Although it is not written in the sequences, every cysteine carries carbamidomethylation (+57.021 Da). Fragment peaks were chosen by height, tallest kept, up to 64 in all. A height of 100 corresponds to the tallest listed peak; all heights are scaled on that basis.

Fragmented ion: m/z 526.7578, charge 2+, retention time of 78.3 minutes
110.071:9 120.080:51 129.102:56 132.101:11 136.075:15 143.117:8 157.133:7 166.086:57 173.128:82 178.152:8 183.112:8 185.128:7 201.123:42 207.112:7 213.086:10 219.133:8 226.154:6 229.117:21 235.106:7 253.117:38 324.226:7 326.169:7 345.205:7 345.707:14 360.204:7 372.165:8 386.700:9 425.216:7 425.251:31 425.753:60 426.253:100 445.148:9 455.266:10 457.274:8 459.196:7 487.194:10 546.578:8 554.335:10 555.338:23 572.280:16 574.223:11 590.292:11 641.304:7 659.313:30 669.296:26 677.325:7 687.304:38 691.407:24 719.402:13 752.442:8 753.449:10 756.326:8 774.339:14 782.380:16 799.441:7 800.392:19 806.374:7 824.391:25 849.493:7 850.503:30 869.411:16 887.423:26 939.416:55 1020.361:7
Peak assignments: 110.07 (imm(H)), 120.08 (imm(F)), 166.09 (y(1)), 201.12 (a(2)), 229.12 (b(2)), 235.11 (y(2)-H2O), 253.12 (y(2)), 372.17 (internal FSH), 425.22 (internal SHSL), 459.20 (internal FSHS), 487.19 (internal DFSH), 572.28 (y(5)-H2O), 590.29 (y(5)), 659.31 (y(6)-H2O), 669.30 (b(6)-H2O), 677.33 (y(6)), 687.30 (b(6)), 782.38 (b(7)-H2O), 800.39 (b(7)), 806.37 (y(7)-H2O), 824.39 (y(7)), 869.41 (b(8)-H2O), 887.42 (b(8)), 939.42 (y(8))
Call: LDFSHSLSF
Confidence: 0.99
Competing matches: none found
PTMs: none
Elemental formula: C49H69N11O15
Calculated monoisotopic mass: 1051.4975 Da
Share of listed intensity explained: 44%
Cleavages seen: 7 of 8
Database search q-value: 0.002
Protein: Transcription factor EB (TFEB, P19484)
Protein positions: 394-402
Order not shown by the fragments: H5-S6

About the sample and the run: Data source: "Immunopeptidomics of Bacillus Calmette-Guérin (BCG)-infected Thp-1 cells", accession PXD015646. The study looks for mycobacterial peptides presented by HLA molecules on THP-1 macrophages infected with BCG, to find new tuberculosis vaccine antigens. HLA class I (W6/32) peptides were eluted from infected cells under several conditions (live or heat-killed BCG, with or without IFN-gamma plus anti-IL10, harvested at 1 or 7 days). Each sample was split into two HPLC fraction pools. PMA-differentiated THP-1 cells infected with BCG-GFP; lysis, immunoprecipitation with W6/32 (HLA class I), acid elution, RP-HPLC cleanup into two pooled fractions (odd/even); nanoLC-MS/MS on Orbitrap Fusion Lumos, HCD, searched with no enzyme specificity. Sample conditions: organism: Homo sapiens infected with Mycobacterium bovis BCG; strain: THP-1; material: macrophage-like cells (PMA-differentiated); treatment: infection with BCG-GFP; extract: HLA class I-bound peptides (W6/32 immunoprecipitation); fraction: pooled odd HPLC fractions. The peptides were measured without protease digestion. The mass spectrometer was Orbitrap Fusion Lumos.